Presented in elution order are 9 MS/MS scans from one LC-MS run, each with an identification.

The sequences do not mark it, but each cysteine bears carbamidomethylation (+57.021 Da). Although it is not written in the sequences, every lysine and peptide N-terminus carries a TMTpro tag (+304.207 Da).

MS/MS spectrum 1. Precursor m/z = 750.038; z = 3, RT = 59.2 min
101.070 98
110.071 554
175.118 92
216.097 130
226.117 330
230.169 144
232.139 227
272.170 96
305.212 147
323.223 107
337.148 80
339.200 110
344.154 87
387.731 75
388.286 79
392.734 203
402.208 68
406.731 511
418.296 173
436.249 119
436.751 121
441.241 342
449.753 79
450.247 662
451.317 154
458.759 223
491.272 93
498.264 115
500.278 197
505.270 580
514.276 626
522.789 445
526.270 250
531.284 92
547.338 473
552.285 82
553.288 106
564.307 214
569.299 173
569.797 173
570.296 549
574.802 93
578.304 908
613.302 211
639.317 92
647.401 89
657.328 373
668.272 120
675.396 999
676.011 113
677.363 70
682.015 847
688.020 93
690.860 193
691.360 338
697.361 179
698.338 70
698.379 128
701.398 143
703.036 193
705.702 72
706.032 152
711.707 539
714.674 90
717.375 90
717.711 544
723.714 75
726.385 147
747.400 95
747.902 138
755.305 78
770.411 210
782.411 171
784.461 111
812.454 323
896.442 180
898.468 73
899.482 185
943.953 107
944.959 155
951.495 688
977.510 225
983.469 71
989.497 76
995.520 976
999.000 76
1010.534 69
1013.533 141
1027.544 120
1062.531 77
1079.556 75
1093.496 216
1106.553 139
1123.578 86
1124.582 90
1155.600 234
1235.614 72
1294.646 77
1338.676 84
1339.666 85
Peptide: LEQHSQQPQLSPATS(+79.97)GR - 85% or LEQHSQQPQLSPAT(+79.97)SGR - 15%
Too few site-determining ions to place the modification firmly.
Intensity explained: 56%
Neutral mass: 2247.092 Da
Annotation, taking the likeliest candidate:
| m/z | ion |
|---|---|
| 101.070 | immonium Q |
| 110.071 | immonium H |
| 175.118 | y1 |
| 216.097 | SQ internal |
| 226.117 | QP internal |
| 232.139 | y2 |
| 305.212 | whole tag |
| 339.200 | PQL internal |
| 344.154 | SQQ internal |
| 402.208 | y4-H3PO4 |
| 406.731 | b4^2+ |
| 418.296 | b1 |
| 441.241 | b5-H2O^2+ |
| 450.247 | b5^2+ |
| 498.264 | y10-H3PO4^2+ |
| 505.270 | b6-H2O^2+ |
| 514.276 | b6^2+ |
| 547.338 | b2 |
| 569.299 | b7-H2O^2+ |
| 569.797 | b7-NH3^2+ |
| 570.296 | y6-H3PO4 |
| 578.304 | b7^2+ |
| 647.401 | a3 |
| 657.328 | y7-H3PO4 |
| 668.272 | y6 |
| 675.396 | b3 |
| 690.860 | b9^2+ |
| 717.375 | parent-H3PO4^3+ |
| 747.400 | b10^2+ |
| 747.902 | b10^2+ iso1 |
| 755.305 | y7 |
| 770.411 | y8-H3PO4 |
| 782.411 | b11-NH3^2+ |
| 784.461 | a4 |
| 812.454 | b4 |
| 898.468 | y9-H3PO4 |
| 899.482 | b5 |
| 995.520 | y10-H3PO4 |
| 1027.544 | b6 |
| 1093.496 | y10 |
| 1123.578 | y11-H3PO4 |
| 1124.582 | y11-H3PO4 iso1 |
| 1155.600 | b7 |
| 1338.676 | y13-H3PO4 |

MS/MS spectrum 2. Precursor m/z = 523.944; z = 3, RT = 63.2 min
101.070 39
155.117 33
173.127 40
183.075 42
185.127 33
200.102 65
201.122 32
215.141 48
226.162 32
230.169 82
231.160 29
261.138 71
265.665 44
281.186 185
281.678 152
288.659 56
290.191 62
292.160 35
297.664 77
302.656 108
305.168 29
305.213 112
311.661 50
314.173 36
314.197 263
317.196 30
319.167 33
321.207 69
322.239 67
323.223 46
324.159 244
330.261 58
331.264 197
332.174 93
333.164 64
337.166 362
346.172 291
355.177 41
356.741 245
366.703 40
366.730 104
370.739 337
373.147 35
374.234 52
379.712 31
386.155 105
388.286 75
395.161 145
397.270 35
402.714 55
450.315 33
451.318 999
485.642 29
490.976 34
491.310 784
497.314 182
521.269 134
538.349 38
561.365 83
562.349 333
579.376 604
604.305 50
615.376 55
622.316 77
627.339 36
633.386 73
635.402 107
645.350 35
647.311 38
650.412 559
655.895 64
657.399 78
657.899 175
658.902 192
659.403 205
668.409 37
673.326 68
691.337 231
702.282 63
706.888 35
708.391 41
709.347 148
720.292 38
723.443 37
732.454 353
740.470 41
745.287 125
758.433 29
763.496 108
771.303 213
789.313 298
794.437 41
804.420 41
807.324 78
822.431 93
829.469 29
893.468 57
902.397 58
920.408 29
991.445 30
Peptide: S(+79.97)M(+15.99)TSLAQK - 99%
Intensity explained: 36%
Neutral mass: 1568.810 Da
Annotation:
| m/z | ion |
|---|---|
| 101.070 | immonium Q |
| 226.162 | y1^2+ |
| 281.678 | y2-NH3^2+ |
| 290.191 | y2^2+ |
| 305.213 | whole tag |
| 317.196 | y3-NH3^2+ |
| 451.318 | y1 |
| 521.269 | b2-H3PO4 |
| 561.365 | y2-H2O |
| 562.349 | y2-NH3 |
| 579.376 | y2 |
| 622.316 | b3-H3PO4 |
| 633.386 | y3-NH3 |
| 650.412 | y3 |
| 702.282 | b3-H2O |
| 709.347 | b4-H3PO4 |
| 720.292 | b3 |
| 763.496 | y4 |
| 789.313 | b4-H2O |
| 807.324 | b4 |
| 822.431 | b5-H3PO4 |
| 893.468 | b6-H3PO4 |
| 902.397 | b5-H2O |
| 920.408 | b5 |
| 991.445 | b6 |

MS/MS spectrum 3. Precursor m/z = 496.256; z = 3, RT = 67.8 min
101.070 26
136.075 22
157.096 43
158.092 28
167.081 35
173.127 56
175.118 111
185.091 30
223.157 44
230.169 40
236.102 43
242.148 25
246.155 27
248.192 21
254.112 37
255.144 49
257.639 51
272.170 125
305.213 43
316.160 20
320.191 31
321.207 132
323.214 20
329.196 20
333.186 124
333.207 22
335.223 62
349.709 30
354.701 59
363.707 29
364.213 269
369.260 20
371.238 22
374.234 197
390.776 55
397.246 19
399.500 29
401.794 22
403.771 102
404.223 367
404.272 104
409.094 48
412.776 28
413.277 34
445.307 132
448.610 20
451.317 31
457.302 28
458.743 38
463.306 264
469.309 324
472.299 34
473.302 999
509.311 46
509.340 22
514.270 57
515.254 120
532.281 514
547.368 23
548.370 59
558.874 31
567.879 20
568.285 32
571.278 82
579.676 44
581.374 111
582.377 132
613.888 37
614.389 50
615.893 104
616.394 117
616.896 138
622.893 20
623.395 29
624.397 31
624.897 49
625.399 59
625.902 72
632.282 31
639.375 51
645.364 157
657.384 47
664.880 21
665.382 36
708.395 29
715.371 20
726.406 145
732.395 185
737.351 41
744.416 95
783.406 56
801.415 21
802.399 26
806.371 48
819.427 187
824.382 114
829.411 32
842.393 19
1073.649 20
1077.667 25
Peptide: S(+79.97)VPSSLQASAR - 99%
Intensity explained: 46%
Neutral mass: 1485.746 Da
Annotation:
| m/z | ion |
|---|---|
| 101.070 | immonium Q |
| 157.096 | PS-CO internal |
| 158.092 | y1-NH3 |
| 167.081 | PS-H2O internal |
| 175.118 | y1 |
| 185.091 | PS internal |
| 242.148 | LQ internal |
| 246.155 | y2 |
| 257.639 | y5-H2O^2+ |
| 305.213 | whole tag |
| 316.160 | y3-NH3 |
| 333.186 | y3 |
| 404.223 | y4 |
| 458.743 | y9^2+ |
| 473.302 | b2-H3PO4 |
| 514.270 | y5-H2O |
| 515.254 | y5-NH3 |
| 532.281 | y5 |
| 571.278 | b2 |
| 645.364 | y6 |
| 657.384 | b4-H3PO4 |
| 715.371 | y7-NH3 |
| 732.395 | y7 |
| 737.351 | b4-H2O |
| 744.416 | b5-H3PO4 |
| 801.415 | y8-H2O |
| 802.399 | y8-NH3 |
| 819.427 | y8 |
| 824.382 | b5-H2O |
| 842.393 | b5 |

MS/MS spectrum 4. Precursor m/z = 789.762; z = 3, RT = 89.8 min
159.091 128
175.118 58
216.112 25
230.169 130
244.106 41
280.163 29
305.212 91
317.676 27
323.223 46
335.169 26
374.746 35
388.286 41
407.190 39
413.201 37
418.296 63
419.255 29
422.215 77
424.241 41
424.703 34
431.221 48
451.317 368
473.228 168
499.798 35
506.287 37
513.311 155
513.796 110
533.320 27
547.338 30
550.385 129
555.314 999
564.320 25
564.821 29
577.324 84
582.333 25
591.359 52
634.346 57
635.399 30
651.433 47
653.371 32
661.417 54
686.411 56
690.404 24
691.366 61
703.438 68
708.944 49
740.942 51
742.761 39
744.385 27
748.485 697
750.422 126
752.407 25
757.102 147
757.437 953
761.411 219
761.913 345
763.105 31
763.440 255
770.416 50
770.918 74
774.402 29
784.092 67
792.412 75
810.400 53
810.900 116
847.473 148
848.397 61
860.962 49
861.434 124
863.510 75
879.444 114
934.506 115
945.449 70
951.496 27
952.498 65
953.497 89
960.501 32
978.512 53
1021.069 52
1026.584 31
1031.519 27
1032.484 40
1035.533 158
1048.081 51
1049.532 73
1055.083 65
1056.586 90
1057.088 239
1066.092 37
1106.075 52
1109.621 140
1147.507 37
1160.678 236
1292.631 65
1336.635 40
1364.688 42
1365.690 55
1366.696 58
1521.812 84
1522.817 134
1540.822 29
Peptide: LERPPET(+79.97)PTVDPTVK - 99%
Intensity explained: 42%
Neutral mass: 2366.264 Da
Annotation:
| m/z | ion |
|---|---|
| 305.212 | whole tag |
| 374.746 | y4^2+ |
| 413.201 | PTVD internal |
| 418.296 | b1 |
| 451.317 | y1 |
| 513.796 | b6^2+ |
| 547.338 | b2 |
| 550.385 | y2 |
| 555.314 | b7-H3PO4^2+ |
| 651.433 | y3 |
| 686.411 | b3-NH3 |
| 703.438 | b3 |
| 748.485 | y4 |
| 757.102 | parent-H3PO4^3+ |
| 761.411 | b11-H3PO4^2+ |
| 761.913 | b11-H3PO4^2+ iso1 |
| 784.092 | parent-NH3^3+ |
| 810.400 | b11^2+ |
| 863.510 | y5 |
| 1026.584 | b6 |
| 1109.621 | b7-H3PO4 |
| 1160.678 | y8 |
| 1521.812 | b11-H3PO4 |
| 1522.817 | b11-H3PO4 iso1 |

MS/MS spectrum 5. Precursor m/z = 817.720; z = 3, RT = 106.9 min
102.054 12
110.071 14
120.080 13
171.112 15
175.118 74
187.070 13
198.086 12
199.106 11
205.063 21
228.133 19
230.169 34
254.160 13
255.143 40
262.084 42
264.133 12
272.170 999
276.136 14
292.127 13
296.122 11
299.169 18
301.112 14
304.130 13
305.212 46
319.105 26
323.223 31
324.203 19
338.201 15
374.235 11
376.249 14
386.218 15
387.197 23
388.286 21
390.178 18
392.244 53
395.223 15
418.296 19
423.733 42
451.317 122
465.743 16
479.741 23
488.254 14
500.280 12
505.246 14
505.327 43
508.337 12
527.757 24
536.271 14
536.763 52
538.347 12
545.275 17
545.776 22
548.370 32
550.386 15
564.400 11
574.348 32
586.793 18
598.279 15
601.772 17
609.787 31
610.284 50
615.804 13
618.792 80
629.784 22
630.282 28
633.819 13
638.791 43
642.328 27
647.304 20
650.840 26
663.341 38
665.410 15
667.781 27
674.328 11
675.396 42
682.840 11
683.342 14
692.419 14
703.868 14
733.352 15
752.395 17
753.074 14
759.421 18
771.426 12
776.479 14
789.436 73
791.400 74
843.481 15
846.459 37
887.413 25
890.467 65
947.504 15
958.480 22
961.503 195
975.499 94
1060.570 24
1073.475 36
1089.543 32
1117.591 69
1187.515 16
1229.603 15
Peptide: SLS(+79.97)TNGENM(+15.99)GVAVQYLDPR - 85% or SLST(+79.97)NGENM(+15.99)GVAVQYLDPR - 15%
Too few site-determining ions to place the modification firmly.
Intensity explained: 63%
Neutral mass: 2450.138 Da
Annotation, taking the likeliest candidate:
| m/z | ion |
|---|---|
| 102.054 | immonium E |
| 171.112 | VA internal |
| 175.118 | y1 |
| 187.070 | GE internal |
| 205.063 | M(+15.99)G internal |
| 228.133 | VQ internal |
| 254.160 | y2-H2O |
| 255.143 | y2-NH3 |
| 262.084 | NM(+15.99) internal |
| 264.133 | QY-CO internal |
| 272.170 | y2 |
| 292.127 | QY internal |
| 299.169 | AVQ internal |
| 301.112 | NGE internal |
| 304.130 | M(+15.99)GV internal |
| 305.212 | whole tag |
| 319.105 | NM(+15.99)G internal |
| 387.197 | y3 |
| 392.244 | b1 |
| 500.280 | y4 |
| 505.327 | b2 |
| 574.348 | b3-H3PO4 |
| 663.341 | y5 |
| 675.396 | b4-H3PO4 |
| 789.436 | b5-H3PO4 |
| 791.400 | y6 |
| 846.459 | b6-H3PO4 |
| 887.413 | b5 |
| 890.467 | y7 |
| 961.503 | y8 |
| 975.499 | b7-H3PO4 |
| 1060.570 | y9 |
| 1073.475 | b7 |
| 1089.543 | b8-H3PO4 |
| 1117.591 | y10 |
| 1187.515 | b8 |

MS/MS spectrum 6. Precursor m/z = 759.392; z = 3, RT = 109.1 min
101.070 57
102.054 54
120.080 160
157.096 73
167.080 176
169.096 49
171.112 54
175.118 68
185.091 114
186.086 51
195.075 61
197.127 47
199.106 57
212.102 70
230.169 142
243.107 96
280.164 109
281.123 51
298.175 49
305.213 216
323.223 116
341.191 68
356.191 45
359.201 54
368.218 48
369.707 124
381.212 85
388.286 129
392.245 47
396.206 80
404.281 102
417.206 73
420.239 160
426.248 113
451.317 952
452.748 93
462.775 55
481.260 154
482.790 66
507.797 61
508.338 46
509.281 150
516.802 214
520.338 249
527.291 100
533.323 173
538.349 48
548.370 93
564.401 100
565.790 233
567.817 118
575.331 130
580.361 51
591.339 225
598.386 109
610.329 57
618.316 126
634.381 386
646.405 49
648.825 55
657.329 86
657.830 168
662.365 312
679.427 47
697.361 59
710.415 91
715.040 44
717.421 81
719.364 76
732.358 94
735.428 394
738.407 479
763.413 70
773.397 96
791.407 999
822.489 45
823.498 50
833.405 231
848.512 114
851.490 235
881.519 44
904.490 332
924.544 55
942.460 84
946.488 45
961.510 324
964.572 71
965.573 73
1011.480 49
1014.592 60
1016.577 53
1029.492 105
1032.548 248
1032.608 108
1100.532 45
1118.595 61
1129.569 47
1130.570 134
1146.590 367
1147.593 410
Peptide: DLEELGANPSLTNS(+79.97)K - 99%
Intensity explained: 56%
Neutral mass: 2275.154 Da
Annotation:
| m/z | ion |
|---|---|
| 102.054 | immonium E |
| 157.096 | PS-CO internal |
| 167.080 | PS-H2O internal |
| 171.112 | LG internal |
| 185.091 | PS internal |
| 186.086 | AN internal |
| 212.102 | NP internal |
| 243.107 | GAN internal |
| 280.164 | PSL-H2O internal |
| 298.175 | PSL internal |
| 305.213 | whole tag |
| 356.191 | LGAN internal |
| 368.218 | y4-H3PO4^2+ |
| 392.245 | a1 |
| 417.206 | y4^2+ |
| 420.239 | b1 |
| 451.317 | y1 |
| 516.802 | y7-H3PO4^2+ |
| 520.338 | y2-H3PO4 |
| 533.323 | b2 |
| 565.790 | y7^2+ |
| 618.316 | y2 |
| 662.365 | b3 |
| 732.358 | y3 |
| 735.428 | y4-H3PO4 |
| 763.413 | a4 |
| 773.397 | b4-H2O |
| 791.407 | b4 |
| 833.405 | y4 |
| 848.512 | y5-H3PO4 |
| 904.490 | b5 |
| 946.488 | y5 |
| 961.510 | b6 |
| 1032.548 | b7 |
| 1118.595 | a8 |
| 1129.569 | b8-NH3 |
| 1130.570 | y7 |
| 1146.590 | b8 |
| 1147.593 | b8 iso1 |

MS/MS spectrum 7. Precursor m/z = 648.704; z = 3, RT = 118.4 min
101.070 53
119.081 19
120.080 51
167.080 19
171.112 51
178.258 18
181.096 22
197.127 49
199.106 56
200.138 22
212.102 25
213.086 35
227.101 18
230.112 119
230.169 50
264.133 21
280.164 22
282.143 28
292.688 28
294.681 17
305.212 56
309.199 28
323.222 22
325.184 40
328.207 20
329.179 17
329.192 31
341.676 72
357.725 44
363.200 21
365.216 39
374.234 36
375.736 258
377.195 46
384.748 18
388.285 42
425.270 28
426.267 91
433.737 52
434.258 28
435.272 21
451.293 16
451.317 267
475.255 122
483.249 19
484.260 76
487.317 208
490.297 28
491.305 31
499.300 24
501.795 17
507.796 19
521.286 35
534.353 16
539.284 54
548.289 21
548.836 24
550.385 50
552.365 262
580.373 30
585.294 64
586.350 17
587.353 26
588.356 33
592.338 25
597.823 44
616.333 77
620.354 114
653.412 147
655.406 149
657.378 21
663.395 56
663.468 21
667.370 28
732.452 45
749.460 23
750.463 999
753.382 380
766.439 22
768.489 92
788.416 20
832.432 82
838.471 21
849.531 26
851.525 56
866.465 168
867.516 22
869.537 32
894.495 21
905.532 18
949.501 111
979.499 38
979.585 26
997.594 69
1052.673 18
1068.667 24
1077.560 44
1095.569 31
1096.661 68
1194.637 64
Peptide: S(+79.97)LPALTQVPTTK - 99%
Intensity explained: 64%
Neutral mass: 1943.090 Da
Annotation:
| m/z | ion |
|---|---|
| 101.070 | immonium Q |
| 171.112 | PT-CO internal |
| 181.096 | PT-H2O internal |
| 197.127 | VP internal |
| 199.106 | PT internal |
| 212.102 | TQ-H2O internal |
| 230.112 | TQ internal |
| 305.212 | whole tag |
| 325.184 | QVP internal |
| 329.179 | TQV internal |
| 375.736 | y4^2+ |
| 425.270 | y5^2+ |
| 451.317 | y1 |
| 487.317 | b2-H3PO4 |
| 534.353 | y2-H2O |
| 552.365 | y2 |
| 585.294 | b2 |
| 587.353 | y8-H2O^2+ |
| 653.412 | y3 |
| 655.406 | b4-H3PO4 |
| 732.452 | y4-H2O |
| 750.463 | y4 |
| 753.382 | b4 |
| 768.489 | b5-H3PO4 |
| 838.471 | a5 |
| 849.531 | y5 |
| 866.465 | b5 |
| 869.537 | b6-H3PO4 |
| 949.501 | b6-H2O |
| 997.594 | b7-H3PO4 |
| 1077.560 | b7-H2O |
| 1095.569 | b7 |
| 1096.661 | b8-H3PO4 |
| 1194.637 | b8 |

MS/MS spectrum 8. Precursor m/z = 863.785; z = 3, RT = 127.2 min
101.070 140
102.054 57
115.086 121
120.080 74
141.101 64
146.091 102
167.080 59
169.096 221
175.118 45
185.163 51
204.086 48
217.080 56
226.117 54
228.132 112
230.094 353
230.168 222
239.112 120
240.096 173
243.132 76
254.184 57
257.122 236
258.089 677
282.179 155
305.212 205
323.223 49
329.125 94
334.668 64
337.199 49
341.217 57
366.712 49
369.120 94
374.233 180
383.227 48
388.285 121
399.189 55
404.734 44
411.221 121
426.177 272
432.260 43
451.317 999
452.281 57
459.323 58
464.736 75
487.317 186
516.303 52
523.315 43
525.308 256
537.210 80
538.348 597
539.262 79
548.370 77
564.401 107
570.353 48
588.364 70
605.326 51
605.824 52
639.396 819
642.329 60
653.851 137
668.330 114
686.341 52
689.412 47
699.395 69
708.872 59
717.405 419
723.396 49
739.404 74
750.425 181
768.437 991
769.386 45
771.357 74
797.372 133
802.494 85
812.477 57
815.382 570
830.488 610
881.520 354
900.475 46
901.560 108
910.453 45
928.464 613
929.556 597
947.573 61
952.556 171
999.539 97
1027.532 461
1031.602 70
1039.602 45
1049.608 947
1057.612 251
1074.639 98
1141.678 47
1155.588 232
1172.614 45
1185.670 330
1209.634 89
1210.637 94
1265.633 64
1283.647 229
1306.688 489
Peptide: S(+79.97)LTELVQQPCPAIETSK - 98%
Intensity explained: 81%
Neutral mass: 2588.333 Da
Annotation:
| m/z | ion |
|---|---|
| 101.070 | immonium Q |
| 102.054 | immonium E |
| 141.101 | PA-CO internal |
| 169.096 | PA internal |
| 226.117 | QP internal |
| 228.132 | VQ internal |
| 230.094 | PC-CO internal |
| 243.132 | EL internal |
| 257.122 | QQ internal |
| 258.089 | PC internal |
| 282.179 | PAI internal |
| 305.212 | whole tag |
| 329.125 | CPA internal |
| 341.217 | LVQ internal |
| 411.221 | PAIE internal |
| 426.177 | PCPA internal |
| 432.260 | y5-H2O^2+ |
| 451.317 | y1 |
| 487.317 | b2-H3PO4 |
| 516.303 | y7-H2O^2+ |
| 525.308 | y7^2+ |
| 538.348 | y2 |
| 539.262 | PCPAI internal |
| 588.364 | b3-H3PO4 |
| 605.326 | y8^2+ |
| 605.824 | y8^2+ iso1 |
| 639.396 | y3 |
| 653.851 | y9^2+ |
| 668.330 | b3-H2O |
| 686.341 | b3 |
| 708.872 | y10-H2O^2+ |
| 717.405 | b4-H3PO4 |
| 750.425 | y4-H2O |
| 768.437 | y4 |
| 797.372 | b4-H2O |
| 815.382 | b4 |
| 830.488 | b5-H3PO4 |
| 881.520 | y5 |
| 900.475 | a5 |
| 910.453 | b5-H2O |
| 928.464 | b5 |
| 929.556 | b6-H3PO4 |
| 952.556 | y6 |
| 999.539 | a6 |
| 1027.532 | b6 |
| 1031.602 | y7-H2O |
| 1049.608 | y7 |
| 1057.612 | b7-H3PO4 |
| 1155.588 | b7 |
| 1185.670 | b8-H3PO4 |
| 1209.634 | y8 |
| 1210.637 | y8 iso1 |
| 1265.633 | b8-H2O |
| 1283.647 | b8 |
| 1306.688 | y9 |

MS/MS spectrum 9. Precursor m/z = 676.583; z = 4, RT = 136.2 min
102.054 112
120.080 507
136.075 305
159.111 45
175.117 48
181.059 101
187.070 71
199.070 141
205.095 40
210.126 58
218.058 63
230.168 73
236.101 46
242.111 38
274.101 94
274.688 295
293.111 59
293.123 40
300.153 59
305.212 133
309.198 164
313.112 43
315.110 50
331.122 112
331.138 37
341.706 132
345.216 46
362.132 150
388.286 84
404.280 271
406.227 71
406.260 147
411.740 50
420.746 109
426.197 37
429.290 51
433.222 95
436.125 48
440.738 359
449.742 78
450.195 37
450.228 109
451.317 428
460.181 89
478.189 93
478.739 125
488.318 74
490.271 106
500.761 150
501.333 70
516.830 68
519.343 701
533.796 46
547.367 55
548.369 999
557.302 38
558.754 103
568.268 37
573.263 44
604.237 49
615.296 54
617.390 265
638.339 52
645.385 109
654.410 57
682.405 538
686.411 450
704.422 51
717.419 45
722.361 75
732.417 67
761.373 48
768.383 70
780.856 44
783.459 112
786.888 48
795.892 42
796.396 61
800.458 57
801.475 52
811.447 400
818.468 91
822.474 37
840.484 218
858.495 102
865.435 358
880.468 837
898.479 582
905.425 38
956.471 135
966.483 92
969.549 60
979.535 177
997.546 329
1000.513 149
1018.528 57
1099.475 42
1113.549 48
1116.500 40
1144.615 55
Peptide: TLYESVFGSGEICGPSS(+79.97)PK - 99%
Intensity explained: 62%
Neutral mass: 2702.303 Da
Annotation:
| m/z | ion |
|---|---|
| 102.054 | immonium E |
| 120.080 | immonium F |
| 136.075 | immonium Y |
| 187.070 | GE internal |
| 205.095 | FG internal |
| 218.058 | CG internal |
| 242.111 | GPS internal |
| 274.101 | SGE internal |
| 274.688 | y2^2+ |
| 293.111 | YE internal |
| 300.153 | GEI internal |
| 305.212 | whole tag |
| 309.198 | y3-H3PO4^2+ |
| 315.110 | CGP internal |
| 331.122 | GSGE internal |
| 406.260 | b1 |
| 450.228 | y5^2+ |
| 451.317 | y1 |
| 460.181 | GEIC internal |
| 478.739 | y6^2+ |
| 501.333 | b2-H2O |
| 519.343 | b2 |
| 548.369 | y2 |
| 558.754 | y7^2+ |
| 615.296 | y8^2+ |
| 617.390 | y3-H3PO4 |
| 654.410 | a3 |
| 682.405 | b3 |
| 704.422 | y4-H3PO4 |
| 801.475 | y5-H3PO4 |
| 811.447 | b4 |
| 858.495 | y6-H3PO4 |
| 880.468 | b5-H2O |
| 898.479 | b5 |
| 956.471 | y6 |
| 969.549 | a6 |
| 979.535 | b6-H2O |
| 997.546 | b6 |
| 1018.528 | y7-H3PO4 |
| 1099.475 | y7-NH3 |
| 1116.500 | y7 |
| 1144.615 | b7 |

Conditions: TMT-labelled peptides enriched for phosphopeptides (pS/pT/pY), fractionated, analysed by LC-MS with a 180 min gradient. Recorded for this sample: fraction: 6. Cleaved with trypsin. Fragmentation = HCD.